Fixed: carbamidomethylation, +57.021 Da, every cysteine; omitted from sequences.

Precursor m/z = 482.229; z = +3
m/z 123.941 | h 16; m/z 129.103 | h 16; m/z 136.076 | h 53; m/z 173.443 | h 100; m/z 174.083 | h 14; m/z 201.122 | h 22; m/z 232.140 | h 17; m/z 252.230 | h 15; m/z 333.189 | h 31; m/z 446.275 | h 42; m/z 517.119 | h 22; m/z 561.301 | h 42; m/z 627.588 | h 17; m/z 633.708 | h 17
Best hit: KEYNADYDLSAR
Posterior probability: 0.90
Mods: none; Calculated mass: 1443.6630 Da; Bond coverage: 3 of 11; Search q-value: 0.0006; From protein: Metaxin-1 (Mtx1, G3XA66); Protein's organism: Mus musculus; Measured neutral mass: 1443.665 Da; Order not shown by the fragments: K1-Y7, S10-R12
Annotation: Y immonium at 136.08, y3 at 333.19, y4 at 446.28, y5 at 561.30

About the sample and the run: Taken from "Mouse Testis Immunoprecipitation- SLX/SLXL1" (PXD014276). The sample originates from Mus musculus. Sample details: material: testis lysate; treatment: SLX/SLXL1 antibody immunoprecipitation. The proteins were cleaved with trypsin. Fragmentation technique: HCD.